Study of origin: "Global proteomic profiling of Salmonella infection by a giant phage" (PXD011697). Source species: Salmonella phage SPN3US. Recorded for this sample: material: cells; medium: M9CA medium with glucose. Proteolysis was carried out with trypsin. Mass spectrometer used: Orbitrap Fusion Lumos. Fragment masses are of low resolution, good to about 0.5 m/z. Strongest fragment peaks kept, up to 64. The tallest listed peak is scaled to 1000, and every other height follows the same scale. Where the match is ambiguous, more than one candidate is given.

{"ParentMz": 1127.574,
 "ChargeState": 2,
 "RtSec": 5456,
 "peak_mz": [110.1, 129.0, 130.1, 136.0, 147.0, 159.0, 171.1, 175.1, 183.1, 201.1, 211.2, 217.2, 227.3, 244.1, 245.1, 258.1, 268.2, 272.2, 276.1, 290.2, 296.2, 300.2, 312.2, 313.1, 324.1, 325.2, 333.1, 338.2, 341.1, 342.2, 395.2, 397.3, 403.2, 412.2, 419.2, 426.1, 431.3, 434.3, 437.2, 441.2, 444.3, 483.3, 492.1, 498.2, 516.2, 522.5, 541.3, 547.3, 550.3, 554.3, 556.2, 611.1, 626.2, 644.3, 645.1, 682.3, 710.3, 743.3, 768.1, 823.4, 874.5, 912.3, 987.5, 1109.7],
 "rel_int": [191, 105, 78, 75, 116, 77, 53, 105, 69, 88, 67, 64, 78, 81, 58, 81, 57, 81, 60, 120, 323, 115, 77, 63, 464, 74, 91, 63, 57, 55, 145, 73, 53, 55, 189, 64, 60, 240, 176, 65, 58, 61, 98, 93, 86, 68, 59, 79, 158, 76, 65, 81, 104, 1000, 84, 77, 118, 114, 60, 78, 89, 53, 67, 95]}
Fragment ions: 129.0 is y1-H2O; 147.0 is y1; 159.0 is W immonium; 258.1 is y2-H2O; 276.1 is y2; 296.2 is a2; 324.1 is b2; 333.1 is y3; 419.2 is b3-H2O; 434.3 is y4; 437.2 is b3; 547.3 is y5; 550.3 is b4; 644.3 is y6; 710.3 is b5; 743.3 is y7; 823.4 is b6; 874.5 is y8; 987.5 is y9
Shortlist:
  HWLLC(cam)INNDTIMVPLTGEK | 99%
Backbone bonds with an ion: 14 of 18
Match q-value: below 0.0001
Protein match: Uncharacterized protein (SPN3US_0232, G5DEX5)
Location: 122-140
Organism: Salmonella phage
Neutral mass: 2253.133 Da
Residues whose order the peaks leave open: H1-W2, N7-T10